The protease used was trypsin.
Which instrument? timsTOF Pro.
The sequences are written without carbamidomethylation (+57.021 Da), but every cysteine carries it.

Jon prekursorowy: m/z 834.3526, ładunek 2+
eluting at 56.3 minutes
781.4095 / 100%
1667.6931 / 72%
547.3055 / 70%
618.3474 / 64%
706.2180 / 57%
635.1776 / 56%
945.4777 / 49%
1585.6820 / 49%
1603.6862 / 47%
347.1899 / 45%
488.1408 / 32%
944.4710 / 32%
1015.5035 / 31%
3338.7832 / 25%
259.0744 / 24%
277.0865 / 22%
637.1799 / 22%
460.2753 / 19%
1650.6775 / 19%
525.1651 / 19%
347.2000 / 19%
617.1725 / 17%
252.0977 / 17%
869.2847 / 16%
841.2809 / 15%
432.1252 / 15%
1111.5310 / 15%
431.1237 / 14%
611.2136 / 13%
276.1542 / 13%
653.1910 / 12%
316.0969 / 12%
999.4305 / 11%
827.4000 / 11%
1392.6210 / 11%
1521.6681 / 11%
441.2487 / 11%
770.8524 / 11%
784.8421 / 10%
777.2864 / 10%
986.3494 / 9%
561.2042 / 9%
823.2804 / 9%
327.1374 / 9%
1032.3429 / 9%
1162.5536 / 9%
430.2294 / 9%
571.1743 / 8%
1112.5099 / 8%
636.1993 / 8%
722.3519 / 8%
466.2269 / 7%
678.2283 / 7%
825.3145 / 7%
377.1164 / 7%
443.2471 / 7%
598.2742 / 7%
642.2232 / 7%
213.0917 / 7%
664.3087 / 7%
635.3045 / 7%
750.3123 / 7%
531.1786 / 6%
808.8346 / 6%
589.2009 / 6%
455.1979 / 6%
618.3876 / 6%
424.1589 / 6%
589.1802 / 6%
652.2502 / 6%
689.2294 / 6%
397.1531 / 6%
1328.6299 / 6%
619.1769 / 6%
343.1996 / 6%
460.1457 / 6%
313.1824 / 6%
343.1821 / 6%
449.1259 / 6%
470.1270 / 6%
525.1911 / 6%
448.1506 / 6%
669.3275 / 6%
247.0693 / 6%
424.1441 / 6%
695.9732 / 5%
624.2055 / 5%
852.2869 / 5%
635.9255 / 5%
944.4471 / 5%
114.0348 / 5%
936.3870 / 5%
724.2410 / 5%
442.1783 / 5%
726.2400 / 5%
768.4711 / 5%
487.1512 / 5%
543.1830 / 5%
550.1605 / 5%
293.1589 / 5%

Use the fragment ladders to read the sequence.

Precursor (2+) at m/z 834.3526: neutral mass 1666.691 Da.

The y ions, taken from the C-terminus, build up from water plus a proton (19.018):
y2 276.1542: +257.1364 = possibly A + W, or E + K, or R + T
y3 347.1899: +71.0357 = A
y4 460.2753: +113.0854 = L/I
y5 547.3055: +87.0302 = S
y6 618.3474: +71.0419 = A
y7 781.4095: +163.0621 = Y
y8 944.4710: +163.0615 = Y
y9 1015.5035: +71.0325 = A
y10 1162.5536: +147.0501 = M(+15.99)
From the last y ion to the whole peptide (MH+): 505.14 = an unresolved gap

b series (read from the N-terminus; start 1.007, a proton):
b2 277.0865: +276.0792 = possibly E + M(+15.99)
b4 449.1259: +172.0394 = possibly D + G
b6 653.1910: +204.0651 = possibly G + M(+15.99)
b7 724.2410: +71.0500 = A

Given the precursor mass, the b ion at 449.1259 and the y ion at 1162.5536 break bonds that are 57.03 apart: G

From these steps alone: {276.0792}{172.0394}GM[Oxidation]AYYASLA{257.1364}. L is written for L/I.

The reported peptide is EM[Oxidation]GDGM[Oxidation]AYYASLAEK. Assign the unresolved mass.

- EM[Oxidation]: calculated 276.078, observed 276.0792
- GD: calculated 172.048, observed 172.0394
- EK: calculated 257.138, observed 257.1364
Total: 1666.685 Da calculated, 1666.691 Da from the precursor.

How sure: 99%
What each peak is: y7 (781.4095) | p (1667.6931) | y5 (547.3055) | y6 (618.3474) | b7-H2O (706.2180) | b6-H2O (635.1776) | y3 (347.1899) | b5-H2O (488.1408) | y8 (944.4710) | y9 (1015.5035) | b2-H2O (259.0744) | b2 (277.0865) | y4 (460.2753) | b8-H2O (869.2847) | b4-H2O (431.1237) | y2 (276.1542) | b6 (653.1910) | b3-H2O (316.0969) | b9-CH4SO (986.3494) | b9-H2O (1032.3429) | y10 (1162.5536) | y4-NH3 (443.2471) | int(ASLA) (343.1996) | b4 (449.1259) | b7 (724.2410)